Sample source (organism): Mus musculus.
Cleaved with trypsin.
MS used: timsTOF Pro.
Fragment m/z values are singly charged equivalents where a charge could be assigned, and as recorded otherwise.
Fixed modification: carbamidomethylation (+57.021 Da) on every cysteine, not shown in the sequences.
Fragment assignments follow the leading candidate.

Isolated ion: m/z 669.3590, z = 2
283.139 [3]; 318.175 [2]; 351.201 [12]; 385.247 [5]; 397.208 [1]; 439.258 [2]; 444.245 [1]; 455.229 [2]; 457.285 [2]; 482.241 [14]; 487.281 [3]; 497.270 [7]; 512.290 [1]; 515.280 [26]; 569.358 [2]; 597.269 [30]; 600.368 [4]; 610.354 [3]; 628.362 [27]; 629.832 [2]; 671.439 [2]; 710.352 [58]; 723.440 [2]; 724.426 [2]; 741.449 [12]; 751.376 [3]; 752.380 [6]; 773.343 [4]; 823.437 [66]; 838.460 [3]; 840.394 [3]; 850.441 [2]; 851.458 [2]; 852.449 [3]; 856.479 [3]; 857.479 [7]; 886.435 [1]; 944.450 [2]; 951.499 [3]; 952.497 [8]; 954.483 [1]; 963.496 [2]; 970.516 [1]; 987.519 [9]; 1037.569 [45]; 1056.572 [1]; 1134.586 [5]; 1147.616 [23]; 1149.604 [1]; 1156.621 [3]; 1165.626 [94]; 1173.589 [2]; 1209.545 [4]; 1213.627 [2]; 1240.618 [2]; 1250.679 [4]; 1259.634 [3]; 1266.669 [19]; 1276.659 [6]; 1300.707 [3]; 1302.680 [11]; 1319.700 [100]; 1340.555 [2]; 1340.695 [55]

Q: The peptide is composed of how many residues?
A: It contains 11 residues.

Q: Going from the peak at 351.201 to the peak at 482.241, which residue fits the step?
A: The observed gap, 131.040, agrees with the residue mass of methionine (M), 131.040.

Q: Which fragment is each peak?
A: {"283.139": "b3-H2O", "351.201": "y3", "444.245": "TQK[+86.0368] internal", "482.241": "y4", "497.270": "b4-H2O", "515.280": "b4", "597.269": "y5", "600.368": "a5", "610.354": "b5-H2O", "628.362": "b5", "710.352": "y6", "723.440": "b6-H2O", "724.426": "b6-NH3", "741.449": "b6", "823.437": "y7", "838.460": "b7-H2O", "856.479": "b7", "987.519": "b8", "1037.569": "y8", "1134.586": "b9", "1147.616": "y9-H2O", "1165.626": "y9", "1173.589": "b10-H2O", "1266.669": "y10"}

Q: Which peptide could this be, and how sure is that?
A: ATQK[+86.0368]ILDMFGK - 0.90

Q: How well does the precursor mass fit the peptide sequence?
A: We calculate m/z 669.3603, so the error is -2.0 ppm.

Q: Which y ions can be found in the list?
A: y3, y4, y5, y6, y7, y8, y9 and y10.

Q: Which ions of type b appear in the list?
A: b4, b5, b6, b7, b8 and b9.

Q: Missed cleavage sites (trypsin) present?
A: Missed sites: 0.